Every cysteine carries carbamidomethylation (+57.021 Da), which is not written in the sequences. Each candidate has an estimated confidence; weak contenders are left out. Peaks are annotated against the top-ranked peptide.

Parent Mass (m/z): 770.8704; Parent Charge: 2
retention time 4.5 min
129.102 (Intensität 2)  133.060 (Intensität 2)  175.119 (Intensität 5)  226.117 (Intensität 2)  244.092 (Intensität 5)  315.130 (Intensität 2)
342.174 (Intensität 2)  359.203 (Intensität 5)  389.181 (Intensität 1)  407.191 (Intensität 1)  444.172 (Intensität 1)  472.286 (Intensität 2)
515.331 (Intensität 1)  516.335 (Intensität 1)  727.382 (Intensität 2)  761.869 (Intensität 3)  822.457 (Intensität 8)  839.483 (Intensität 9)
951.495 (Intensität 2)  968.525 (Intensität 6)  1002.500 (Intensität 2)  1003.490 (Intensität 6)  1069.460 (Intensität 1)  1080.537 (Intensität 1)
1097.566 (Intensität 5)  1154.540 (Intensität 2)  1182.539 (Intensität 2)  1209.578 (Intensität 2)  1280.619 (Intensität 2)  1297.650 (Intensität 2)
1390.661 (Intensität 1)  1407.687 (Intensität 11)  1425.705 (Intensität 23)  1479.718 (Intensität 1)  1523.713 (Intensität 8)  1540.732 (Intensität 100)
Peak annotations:
175.119 y1 +R
359.203 y3 +PS
472.286 y4 +I
839.483 y7 +PNR
968.525 y8 +E
1097.566 y9 +E
1297.650 y11 +AE
1425.705 y12 +Q
244.092 b2 +DQ
315.130 b3 +A
444.172 b4 +E
1069.460 b9
1182.539 b10 +I
342.174 y3-NH3
822.457 y7-NH3
951.495 y8-NH3
1080.537 y9-NH3
1209.578 y10-NH3
1280.619 y11-NH3
1407.687 y12-H2O
1154.540 a10
761.869 parent-H2O 2+
1540.732 parent
Suggested sequence: DQAEEEPNRIPSR 99%
Modified residues: none; Chemical formula: C62H101N21O25; Explained intensity: 87%; Backbone bonds with an ion: 9 of 12; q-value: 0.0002; Neutral mass: 1539.726 Da; Residues whose order the peaks leave open: P7-R9, P11-S12

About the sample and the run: Experimental condition: material: cells. Enzymatic digestion was performed using trypsin. Run on Orbitrap Fusion Lumos.